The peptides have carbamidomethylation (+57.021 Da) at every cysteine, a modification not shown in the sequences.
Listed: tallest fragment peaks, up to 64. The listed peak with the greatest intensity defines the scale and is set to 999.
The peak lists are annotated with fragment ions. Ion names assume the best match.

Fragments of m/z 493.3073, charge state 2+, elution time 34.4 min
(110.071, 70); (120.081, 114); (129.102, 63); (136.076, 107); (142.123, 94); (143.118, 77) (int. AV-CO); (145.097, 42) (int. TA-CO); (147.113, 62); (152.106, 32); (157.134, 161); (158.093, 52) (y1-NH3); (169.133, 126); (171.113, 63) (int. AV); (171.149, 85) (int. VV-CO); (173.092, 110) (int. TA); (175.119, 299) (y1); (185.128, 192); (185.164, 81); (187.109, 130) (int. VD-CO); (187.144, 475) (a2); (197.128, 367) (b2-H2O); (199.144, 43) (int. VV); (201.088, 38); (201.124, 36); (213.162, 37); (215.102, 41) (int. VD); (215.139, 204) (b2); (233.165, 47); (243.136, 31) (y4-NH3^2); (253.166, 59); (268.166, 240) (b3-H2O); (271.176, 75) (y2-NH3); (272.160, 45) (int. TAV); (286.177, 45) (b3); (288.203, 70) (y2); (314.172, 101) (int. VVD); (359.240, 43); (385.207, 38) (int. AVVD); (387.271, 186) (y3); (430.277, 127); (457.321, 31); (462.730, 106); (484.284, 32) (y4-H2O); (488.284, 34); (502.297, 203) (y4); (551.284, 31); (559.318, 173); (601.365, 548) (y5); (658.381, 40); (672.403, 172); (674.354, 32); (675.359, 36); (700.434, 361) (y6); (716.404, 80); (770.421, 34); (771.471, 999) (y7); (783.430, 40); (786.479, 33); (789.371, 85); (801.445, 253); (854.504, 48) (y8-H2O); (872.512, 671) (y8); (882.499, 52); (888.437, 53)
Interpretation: ITAVVDVIR - 99%
Elemental formula: C44H80N12O13
Calculated mass: 984.5968 Da
Error: +3.3 ppm
Explained intensity: 67%
Cleavages seen: 8 of 8
Organism: Bos taurus

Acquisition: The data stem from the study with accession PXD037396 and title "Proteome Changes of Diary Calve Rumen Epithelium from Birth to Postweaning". The analysed material came from Bos taurus. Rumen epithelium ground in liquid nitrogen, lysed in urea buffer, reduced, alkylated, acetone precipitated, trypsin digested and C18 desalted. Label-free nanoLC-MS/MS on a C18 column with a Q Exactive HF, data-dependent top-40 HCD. Conditions of this sample: strain: Holstein; material: rumen epithelium. The peptides result from digestion with trypsin. For these measurements the instrument was Q Exactive HF and fragmentation was done by HCD.